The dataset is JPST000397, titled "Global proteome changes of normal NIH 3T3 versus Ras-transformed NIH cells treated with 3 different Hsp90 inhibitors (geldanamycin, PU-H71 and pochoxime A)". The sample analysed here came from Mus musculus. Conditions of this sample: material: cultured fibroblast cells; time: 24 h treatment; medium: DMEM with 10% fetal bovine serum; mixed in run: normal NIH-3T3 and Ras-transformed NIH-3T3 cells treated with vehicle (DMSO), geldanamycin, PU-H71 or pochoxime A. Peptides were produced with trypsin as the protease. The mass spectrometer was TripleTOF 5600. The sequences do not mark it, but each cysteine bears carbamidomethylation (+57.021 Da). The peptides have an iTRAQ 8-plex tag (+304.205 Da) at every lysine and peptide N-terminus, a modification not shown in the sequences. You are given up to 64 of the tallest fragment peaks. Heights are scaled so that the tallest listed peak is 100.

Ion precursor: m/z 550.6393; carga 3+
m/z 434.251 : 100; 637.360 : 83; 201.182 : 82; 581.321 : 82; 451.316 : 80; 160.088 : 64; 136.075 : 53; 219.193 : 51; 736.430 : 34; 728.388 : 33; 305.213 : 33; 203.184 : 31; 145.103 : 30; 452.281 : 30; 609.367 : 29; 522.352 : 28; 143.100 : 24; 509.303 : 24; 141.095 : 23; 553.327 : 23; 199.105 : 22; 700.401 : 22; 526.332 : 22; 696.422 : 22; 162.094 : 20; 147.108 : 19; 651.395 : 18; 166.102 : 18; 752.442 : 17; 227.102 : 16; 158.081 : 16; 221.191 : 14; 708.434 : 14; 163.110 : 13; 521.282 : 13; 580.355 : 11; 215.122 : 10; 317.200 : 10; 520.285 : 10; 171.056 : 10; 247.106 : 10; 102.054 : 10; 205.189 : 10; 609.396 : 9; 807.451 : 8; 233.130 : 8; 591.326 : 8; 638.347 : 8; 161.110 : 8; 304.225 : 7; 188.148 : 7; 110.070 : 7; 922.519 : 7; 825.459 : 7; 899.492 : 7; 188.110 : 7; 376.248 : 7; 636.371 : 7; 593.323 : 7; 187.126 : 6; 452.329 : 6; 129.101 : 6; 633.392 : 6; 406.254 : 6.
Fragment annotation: [(102.054, "immonium E"), (305.213, "intact tag"), (406.254, "a1"), (434.251, "b1"), (451.316, "y1"), (553.327, "a2"), (581.321, "b2"), (609.396, "y3"), (696.422, "y4"), (700.401, "a3"), (728.388, "b3"), (807.451, "y5-H2O"), (825.459, "b4"), (922.519, "y6")]
Rank 1: EFFPESGTK, 0.90
Mods: only the fixed ones
Precursor error: +2.3 ppm
Backbone bonds with an ion: 7 of 8
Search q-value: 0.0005
Measured neutral mass: 1648.896 Da
Residues the ladder does not order: G7-T8